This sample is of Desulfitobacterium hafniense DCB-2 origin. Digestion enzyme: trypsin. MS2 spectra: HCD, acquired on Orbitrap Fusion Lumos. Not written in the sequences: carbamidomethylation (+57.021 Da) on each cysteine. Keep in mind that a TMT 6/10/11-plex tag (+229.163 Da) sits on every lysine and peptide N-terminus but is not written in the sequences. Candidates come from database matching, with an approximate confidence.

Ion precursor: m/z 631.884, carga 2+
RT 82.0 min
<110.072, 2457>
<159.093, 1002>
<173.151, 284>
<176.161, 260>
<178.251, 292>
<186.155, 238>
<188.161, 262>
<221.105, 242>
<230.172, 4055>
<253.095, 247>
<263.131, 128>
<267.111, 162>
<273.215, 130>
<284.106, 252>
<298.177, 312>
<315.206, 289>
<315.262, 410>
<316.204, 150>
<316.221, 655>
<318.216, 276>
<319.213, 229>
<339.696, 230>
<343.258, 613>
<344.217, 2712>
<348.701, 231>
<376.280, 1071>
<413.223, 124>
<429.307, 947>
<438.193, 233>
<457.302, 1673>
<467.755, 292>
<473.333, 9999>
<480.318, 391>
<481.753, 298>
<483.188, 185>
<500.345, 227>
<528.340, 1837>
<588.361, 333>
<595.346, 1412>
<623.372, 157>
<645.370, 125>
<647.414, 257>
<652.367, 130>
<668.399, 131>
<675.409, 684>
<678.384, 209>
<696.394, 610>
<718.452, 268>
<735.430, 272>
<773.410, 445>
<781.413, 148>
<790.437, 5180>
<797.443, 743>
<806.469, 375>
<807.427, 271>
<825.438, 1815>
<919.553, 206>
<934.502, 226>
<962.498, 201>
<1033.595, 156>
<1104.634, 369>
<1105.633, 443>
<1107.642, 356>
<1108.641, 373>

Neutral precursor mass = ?
Neutral mass: 1261.753 Da; formula: (m/z − 1.00728) × 2.

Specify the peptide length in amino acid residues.
Number of residues: 7.

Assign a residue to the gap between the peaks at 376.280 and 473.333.
Gap: 97.053 | Match: proline (P) | Residue mass: 97.053

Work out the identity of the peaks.
intact tag: 230.172
a1: 316.221
b1: 344.217
y1: 376.280
a2: 429.307
b2: 457.302
y2: 473.333
a3: 500.345
b3: 528.340
y3: 588.361
prec-17^2+: 623.372
a4: 647.414
b4: 675.409
y4: 735.430
b5-17: 773.410
b5: 790.437
y5: 806.469
y6: 919.553

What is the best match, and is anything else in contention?
NLAFDPK
Match confidence: 99%

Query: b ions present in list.
b1, b2, b3, b4 and b5.